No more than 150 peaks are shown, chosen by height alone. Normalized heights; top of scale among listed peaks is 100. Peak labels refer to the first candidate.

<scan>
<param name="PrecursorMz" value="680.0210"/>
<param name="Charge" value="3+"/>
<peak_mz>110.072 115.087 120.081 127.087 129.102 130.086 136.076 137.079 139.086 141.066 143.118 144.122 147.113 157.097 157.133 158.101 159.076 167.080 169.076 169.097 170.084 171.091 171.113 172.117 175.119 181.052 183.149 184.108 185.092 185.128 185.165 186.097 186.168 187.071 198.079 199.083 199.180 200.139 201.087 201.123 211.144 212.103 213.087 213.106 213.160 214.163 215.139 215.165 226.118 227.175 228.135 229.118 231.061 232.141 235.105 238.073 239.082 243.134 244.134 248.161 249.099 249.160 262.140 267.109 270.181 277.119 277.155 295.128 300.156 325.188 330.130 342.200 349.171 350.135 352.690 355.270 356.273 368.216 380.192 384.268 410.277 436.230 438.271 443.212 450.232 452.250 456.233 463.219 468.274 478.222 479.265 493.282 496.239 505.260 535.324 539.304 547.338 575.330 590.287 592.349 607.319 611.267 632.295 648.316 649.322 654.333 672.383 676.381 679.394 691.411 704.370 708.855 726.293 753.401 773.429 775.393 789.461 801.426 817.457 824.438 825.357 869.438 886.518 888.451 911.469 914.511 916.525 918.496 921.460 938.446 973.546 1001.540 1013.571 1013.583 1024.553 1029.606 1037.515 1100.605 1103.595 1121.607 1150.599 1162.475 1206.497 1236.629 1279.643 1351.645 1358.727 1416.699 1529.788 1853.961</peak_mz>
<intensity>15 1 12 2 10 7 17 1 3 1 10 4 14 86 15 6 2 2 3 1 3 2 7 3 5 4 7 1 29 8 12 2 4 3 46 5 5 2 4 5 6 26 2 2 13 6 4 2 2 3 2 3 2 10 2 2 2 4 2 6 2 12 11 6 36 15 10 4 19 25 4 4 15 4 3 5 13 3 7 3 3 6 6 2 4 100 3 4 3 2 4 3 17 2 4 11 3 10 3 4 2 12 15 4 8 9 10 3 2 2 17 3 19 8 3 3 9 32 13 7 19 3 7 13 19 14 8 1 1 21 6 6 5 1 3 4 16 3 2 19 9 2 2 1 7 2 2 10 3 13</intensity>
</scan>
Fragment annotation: 110.07: immonium H, 120.08: immonium F, 129.10: y1-H2O, 130.09: y1-NH3, 147.11: y1, 157.10: a2, 158.10: a2 M+1, 167.08: b2-H2O, 185.09: b2, 186.10: b2 M+1, 262.14: y2, 325.19: PNI internal, 330.13: VDD internal, 342.20: EIV internal, 349.17: y3, 350.14: DFS internal, 380.19: LHE internal, 438.27: PNIL internal, 443.21: LVDD internal, 496.24: y4, 535.32: PPNIL internal, 575.33: PNILH internal, 611.27: y5, 672.38: PPNILH internal, 704.37: PNILHE internal, 708.86: y12++, 726.29: y6, 825.36: y7, 888.45: b8, 938.45: y8, 973.55: a9, 1001.54: b9, 1037.52: y9, 1100.61: b10, 1150.60: y10, 1279.64: y11, 1416.70: y12, 1529.79: y13, 1853.96: y16
Putative peptide: SPPNILHEIVLVDDFSDK (confidence 0.50); else SPPNLLHEIVLVDDFSDK (confidence 0.50)
These differ only by I and L, which have the same mass.

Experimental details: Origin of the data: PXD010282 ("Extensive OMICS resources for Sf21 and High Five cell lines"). Species in the dataset: Spodoptera frugiperda and Trichoplusia ni. Sample details: strain: Sf21; material: cells; extract: tryptic peptides, high pH reversed-phase prefractionated; method: MaxQuant Andromeda peak list, HCD FTMS. Protein digestion was performed with trypsin. Fragment m/z values are singly charged equivalents where a charge could be assigned, and as recorded otherwise.